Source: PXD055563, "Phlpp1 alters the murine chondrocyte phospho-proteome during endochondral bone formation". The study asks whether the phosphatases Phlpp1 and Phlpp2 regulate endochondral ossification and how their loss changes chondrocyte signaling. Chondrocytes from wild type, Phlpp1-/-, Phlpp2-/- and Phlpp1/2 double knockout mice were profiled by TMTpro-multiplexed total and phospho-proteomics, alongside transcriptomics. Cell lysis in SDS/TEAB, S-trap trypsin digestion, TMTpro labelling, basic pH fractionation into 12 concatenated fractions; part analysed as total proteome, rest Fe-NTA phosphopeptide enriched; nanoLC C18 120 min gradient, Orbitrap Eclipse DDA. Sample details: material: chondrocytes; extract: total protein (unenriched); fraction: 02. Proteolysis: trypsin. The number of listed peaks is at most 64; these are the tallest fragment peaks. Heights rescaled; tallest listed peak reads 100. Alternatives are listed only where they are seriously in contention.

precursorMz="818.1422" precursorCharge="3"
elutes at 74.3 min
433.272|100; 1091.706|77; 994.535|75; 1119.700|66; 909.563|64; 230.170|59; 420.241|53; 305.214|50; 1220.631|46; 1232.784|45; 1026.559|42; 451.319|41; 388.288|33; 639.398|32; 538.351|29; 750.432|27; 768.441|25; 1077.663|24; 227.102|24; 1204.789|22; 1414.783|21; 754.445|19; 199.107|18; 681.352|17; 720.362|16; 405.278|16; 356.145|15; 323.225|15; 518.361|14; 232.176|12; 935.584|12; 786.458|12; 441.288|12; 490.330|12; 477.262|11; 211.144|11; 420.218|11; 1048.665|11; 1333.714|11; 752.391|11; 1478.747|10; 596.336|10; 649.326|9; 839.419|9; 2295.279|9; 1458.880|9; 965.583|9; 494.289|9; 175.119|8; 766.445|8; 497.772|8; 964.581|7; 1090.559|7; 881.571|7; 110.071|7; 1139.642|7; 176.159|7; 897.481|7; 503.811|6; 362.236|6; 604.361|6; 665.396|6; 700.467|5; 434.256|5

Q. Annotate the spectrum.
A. y1 +K[TMTpro] at 451.319; y2 +S at 538.351; y3 +T at 639.398; y4 +E at 768.441; y5 +E at 897.481; y6 +P at 994.535; y6++ at 497.772; y8 +PE at 1220.631; y9 +L at 1333.714; b1 +[TMTpro]-D at 420.241; b2 +G at 477.262; b3 +K[TMTpro] at 909.563; b4++ +P at 503.811; b5 +L at 1119.700; b6 +L at 1232.784; b8 +PE at 1458.880; y4-H2O at 750.432; a3 at 881.571; a5 at 1091.706; a6 at 1204.789; int. PE-CO at 199.107; int. PL at 211.144; int. PE at 227.102; int. EPE at 356.145; int. GK[TMTpro] at 490.330; int. GK[TMTpro]PL at 700.467; whole tag at 305.214

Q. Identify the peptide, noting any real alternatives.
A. [TMTpro]-DGK[TMTpro]PLLPEPEETSK[TMTpro]
Reliability: almost certain
Other candidates: none

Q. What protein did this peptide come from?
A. Calpastatin (Cast, P51125), residues 428 to 441.

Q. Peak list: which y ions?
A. y1, y2, y3, y4, y5, y6, y8 and y9.